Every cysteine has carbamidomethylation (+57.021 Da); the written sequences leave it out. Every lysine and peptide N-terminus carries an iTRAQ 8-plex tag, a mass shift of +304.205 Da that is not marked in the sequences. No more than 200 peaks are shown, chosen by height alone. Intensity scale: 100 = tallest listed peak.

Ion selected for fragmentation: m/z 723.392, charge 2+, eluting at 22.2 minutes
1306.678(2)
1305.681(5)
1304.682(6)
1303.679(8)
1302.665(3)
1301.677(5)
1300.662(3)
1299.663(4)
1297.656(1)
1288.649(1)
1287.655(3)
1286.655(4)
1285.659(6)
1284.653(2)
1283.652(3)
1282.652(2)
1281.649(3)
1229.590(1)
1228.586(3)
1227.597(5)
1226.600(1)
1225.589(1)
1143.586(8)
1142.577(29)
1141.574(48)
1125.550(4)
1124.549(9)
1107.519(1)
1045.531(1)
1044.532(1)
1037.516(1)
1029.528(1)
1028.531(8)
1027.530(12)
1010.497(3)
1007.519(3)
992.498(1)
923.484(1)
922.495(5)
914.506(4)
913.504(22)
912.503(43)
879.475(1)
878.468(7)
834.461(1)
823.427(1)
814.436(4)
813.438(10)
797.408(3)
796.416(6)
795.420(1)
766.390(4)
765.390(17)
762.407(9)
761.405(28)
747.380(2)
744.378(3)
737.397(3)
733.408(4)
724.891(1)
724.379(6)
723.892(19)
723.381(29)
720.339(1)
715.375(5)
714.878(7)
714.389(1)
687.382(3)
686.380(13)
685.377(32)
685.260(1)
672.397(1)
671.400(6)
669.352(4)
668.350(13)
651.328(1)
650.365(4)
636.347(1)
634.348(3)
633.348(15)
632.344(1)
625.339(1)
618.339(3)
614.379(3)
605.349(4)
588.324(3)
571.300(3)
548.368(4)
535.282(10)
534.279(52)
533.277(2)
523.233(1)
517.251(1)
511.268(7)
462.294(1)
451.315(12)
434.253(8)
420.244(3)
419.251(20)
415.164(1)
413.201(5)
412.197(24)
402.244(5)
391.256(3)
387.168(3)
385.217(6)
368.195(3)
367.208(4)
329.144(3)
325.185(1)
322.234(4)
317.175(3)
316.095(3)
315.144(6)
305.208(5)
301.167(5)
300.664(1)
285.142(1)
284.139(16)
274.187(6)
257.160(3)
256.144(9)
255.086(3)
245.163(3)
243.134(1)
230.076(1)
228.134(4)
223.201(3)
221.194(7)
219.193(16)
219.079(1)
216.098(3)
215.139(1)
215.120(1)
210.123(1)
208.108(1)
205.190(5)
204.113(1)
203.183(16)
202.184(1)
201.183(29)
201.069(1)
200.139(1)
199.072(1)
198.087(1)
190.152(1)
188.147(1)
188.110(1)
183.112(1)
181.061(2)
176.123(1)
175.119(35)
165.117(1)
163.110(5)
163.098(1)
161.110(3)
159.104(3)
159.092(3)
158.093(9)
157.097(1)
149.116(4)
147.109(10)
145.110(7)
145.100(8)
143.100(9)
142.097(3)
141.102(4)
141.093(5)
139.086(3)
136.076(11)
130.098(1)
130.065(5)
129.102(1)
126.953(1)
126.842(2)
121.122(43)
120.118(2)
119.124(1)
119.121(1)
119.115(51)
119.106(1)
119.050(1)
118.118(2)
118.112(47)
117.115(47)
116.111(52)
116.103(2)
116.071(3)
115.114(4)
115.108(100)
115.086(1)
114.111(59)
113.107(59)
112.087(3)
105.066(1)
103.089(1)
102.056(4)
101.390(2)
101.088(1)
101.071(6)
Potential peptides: {"NDVQPWQVR": "99%"}
Mods: only the fixed ones
Formula: C57[13C]7H100N19[15N]O18
Backbone bonds with an ion: 8 of 8
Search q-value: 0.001
Protein match: Photosystem II CP43 reaction center protein (psbC, B0JR68)
Location: 369-377
Ion assignments:
* 115.108 = reporter
* 114.111 = reporter
* 113.107 = reporter
* 534.279 = b2
* 116.111 = reporter
* 119.115 = reporter
* 117.115 = reporter
* 118.112 = reporter
* 121.122 = reporter
* 912.503 = y7
* 175.119 = y1
* 685.377 = y5
* 761.405 = b4
* 412.197 = internal QPW
* 913.504 = y7 M+1
* 419.251 = b1
* 284.139 = internal PW
* 633.348 = b3
* 668.350 = y5-NH3
* 686.380 = y5 M+1
* 1027.530 = y8
* 535.282 = b2 M+1
* 813.438 = y6
* 158.093 = y1-NH3
* 256.144 = internal PW-CO
* 762.407 = b4 M+1
* 1028.531 = y8 M+1
* 714.878 = p-NH3 2+
* 511.268 = internal VQPW
* 274.187 = y2
* 796.416 = y6-NH3
* 101.071 = imm(Q)
* 315.144 = internal WQ
* 385.217 = y3-NH3
* 413.201 = internal QPW M+1
* 402.244 = y3
* 715.375 = p-NH3 2+ M+1
* 914.506 = y7 M+2
* 814.436 = y6 M+1
* 605.349 = a3
* 669.352 = y5-NH3 M+1
* 115.114 = reporter
* 228.134 = internal VQ
* 687.382 = y5 M+2
* 112.087 = imm(R-NH3)
* 744.378 = b4-NH3
* 159.092 = imm(W)
* 1010.497 = y8-NH3
* 634.348 = b3 M+1
* 257.160 = y2-NH3
* 391.256 = a1
* 588.324 = y4
* 571.300 = y4-NH3
* 120.118 = reporter
* 118.118 = reporter
* 116.103 = reporter
* 285.142 = internal PW M+1
* 1029.528 = y8 M+2
* 119.106 = reporter
* 517.251 = b2-NH3
* 1045.531 = b6 M+1
* 1044.532 = b6
* 325.185 = internal VQP
* 200.139 = internal VQ-CO
* 119.121 = reporter
* 176.123 = y1 M+1
* 714.389 = p-H2O 2+

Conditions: Organism of origin: Microcystis aeruginosa. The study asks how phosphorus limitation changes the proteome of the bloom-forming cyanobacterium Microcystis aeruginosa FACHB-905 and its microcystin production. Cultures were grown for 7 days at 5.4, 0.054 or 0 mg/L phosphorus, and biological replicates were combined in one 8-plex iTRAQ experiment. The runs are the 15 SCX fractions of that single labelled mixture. The sample: strain: FACHB-905; material: cells; medium: BG-11 with varied phosphorus; time: 7 days; mixed conditions: phosphorus 5.4 mg/L (2 replicates), 0.054 mg/L (3 replicates), 0 mg/L (3 replicates); fraction: SCX fraction 6. Peptides were produced with trypsin as the protease. Mass spectrometer: Q Exactive HF. Fragmentation method: HCD.